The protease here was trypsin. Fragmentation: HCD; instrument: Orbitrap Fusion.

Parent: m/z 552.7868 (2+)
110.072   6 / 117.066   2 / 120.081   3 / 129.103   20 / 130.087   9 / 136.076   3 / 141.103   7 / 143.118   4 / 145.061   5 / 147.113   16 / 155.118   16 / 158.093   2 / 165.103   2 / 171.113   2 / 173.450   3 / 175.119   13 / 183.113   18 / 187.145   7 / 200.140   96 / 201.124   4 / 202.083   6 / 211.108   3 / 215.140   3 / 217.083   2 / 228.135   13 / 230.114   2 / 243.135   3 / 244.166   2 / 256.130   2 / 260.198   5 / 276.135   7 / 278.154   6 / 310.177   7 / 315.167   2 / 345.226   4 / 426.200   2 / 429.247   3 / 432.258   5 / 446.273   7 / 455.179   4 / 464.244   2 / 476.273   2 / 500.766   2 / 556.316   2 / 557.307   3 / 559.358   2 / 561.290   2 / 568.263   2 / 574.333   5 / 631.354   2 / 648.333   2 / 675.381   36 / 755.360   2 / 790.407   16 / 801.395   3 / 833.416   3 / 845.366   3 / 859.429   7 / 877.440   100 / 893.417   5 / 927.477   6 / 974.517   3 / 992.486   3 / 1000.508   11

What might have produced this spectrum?
NISDTQTGLR, 0.99

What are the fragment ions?
143.118 -> internal GL-CO, 158.093 -> y1-NH3, 171.113 -> internal GL, 175.119 -> y1, 183.113 -> internal IS-H2O, 200.140 -> a2, 201.124 -> internal IS, 211.108 -> b2-NH3, 217.083 -> internal DT, 228.135 -> b2, 230.114 -> internal TQ, 315.167 -> b3, 345.226 -> y3, 429.247 -> y4-NH3, 446.273 -> y4, 556.316 -> y5-H2O, 557.307 -> y5-NH3, 574.333 -> y5, 675.381 -> y6, 790.407 -> y7, 859.429 -> y8-H2O, 877.440 -> y8
Probable co-eluting peptide: ASGAGGQHVNMTDSAVR, charge 3, m/z 553.26; its peaks: 432.258 -> y4, 648.333 -> y6, 893.417 -> y8, 992.486 -> y9